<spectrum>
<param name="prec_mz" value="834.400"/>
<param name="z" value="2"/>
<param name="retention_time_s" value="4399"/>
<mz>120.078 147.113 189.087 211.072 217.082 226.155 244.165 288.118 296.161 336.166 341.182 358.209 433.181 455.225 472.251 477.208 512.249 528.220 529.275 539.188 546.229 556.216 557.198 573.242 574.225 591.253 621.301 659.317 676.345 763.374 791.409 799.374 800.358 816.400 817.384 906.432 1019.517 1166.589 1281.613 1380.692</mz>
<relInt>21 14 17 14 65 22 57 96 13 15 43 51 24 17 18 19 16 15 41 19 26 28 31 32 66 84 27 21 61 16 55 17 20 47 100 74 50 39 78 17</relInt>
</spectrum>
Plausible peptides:
1. SEAVDFLDGLC(+57.02)NTVK (0.99)
Modifications: carbamidomethylation on C11
Elemental formula: C71H114N18O26S
Source protein: Folylpolyglutamate synthase (SMACR_01578, A0A8S9A3U6)
Precursor neutral mass: 1666.785 Da
Residues the ladder does not order: S1-E2, G9-L10, C11-V14
Annotation: 147.11 -> y1, 621.30 -> y5, 791.41 -> y7, 906.43 -> y8, 1019.52 -> y9, 1166.59 -> y10, 1281.61 -> y11, 1380.69 -> y12, 217.08 -> b2, 288.12 -> b3, 189.09 -> a2, 120.08 -> immonium F

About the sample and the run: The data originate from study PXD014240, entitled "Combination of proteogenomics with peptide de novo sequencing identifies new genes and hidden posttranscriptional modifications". The sample was obtained from Sordaria macrospora. Experimental condition: strain: R19027 (wild type); genotype: wild type; genome: PRJNA391581; material: mycelium; time: 7 days; medium: BMM liquid medium; method: trypsin digestion, pH 8. Cleaved with trypsin.